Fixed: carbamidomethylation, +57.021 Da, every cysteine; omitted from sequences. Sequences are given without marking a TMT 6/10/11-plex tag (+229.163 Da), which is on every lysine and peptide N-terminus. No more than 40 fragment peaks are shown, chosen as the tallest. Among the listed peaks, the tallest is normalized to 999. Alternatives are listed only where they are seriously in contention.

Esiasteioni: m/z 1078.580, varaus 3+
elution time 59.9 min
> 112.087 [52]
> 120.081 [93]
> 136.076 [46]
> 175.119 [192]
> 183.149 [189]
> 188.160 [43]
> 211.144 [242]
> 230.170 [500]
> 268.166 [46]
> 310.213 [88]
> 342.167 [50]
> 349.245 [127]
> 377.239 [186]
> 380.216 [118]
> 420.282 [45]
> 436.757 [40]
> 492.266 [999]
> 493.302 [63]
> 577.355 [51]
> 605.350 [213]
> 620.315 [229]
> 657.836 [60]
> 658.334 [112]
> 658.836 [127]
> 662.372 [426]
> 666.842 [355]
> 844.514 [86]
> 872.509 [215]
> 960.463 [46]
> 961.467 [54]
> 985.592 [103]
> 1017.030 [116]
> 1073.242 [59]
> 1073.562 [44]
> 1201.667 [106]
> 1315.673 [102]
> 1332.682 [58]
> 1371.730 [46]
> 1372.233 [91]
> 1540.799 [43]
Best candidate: FDLGPLLSEPLVLYN[Deamidated]QNLSNRPSFNR
How sure: very likely, 85%
Calculated mass: 3232.7084 Da; Matched intensity: 90%; Bond coverage: 10 of 25; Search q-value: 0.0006; Species: Mus musculus; Order taken from the database: P5-L6, S8-E9, P10-N15, Q16-R21, P22-N25
Fragment assignments: Imm-R-NH3 = 112.087 | Imm-F = 120.081 | Imm-Y = 136.076 | y1 = 175.119 | PL-CO internal = 183.149 | PL internal = 211.144 | cleaved tag = 230.170 | LGP internal = 268.166 | PLV internal = 310.213 | a1 = 349.245 | b1 = 377.239 | b2 = 492.266 | a3 = 577.355 | b3 = 605.350 | y5 = 620.315 | y11-H2O++ = 657.836 | y11-NH3++ = 658.334 | y11-NH3++ M+1 = 658.836 | b4 = 662.372 | y11++ = 666.842 | a6 = 844.514 | b6 = 872.509 | y8-NH3 = 960.463 | y8-NH3 M+1 = 961.467 | b7 = 985.592 | y17++ = 1017.030 | b9 = 1201.667 | y11 = 1332.682 | y24++ = 1371.730 | y24++ M+1 = 1372.233

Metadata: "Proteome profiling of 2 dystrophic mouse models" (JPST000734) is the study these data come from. organism=Mus musculus. The sample: strain: C57BL/6 background; material: tibialis anterior muscle; health: mixed: healthy and Duchenne muscular dystrophy models; time: 80 weeks of age; multiplexed genotypes: wild type, mdx, mdx52 (3 mice each); fraction: IEF fraction 48. Protein cleavage by trypsin. The instrument in this experiment was Q Exactive; ions were fragmented by HCD.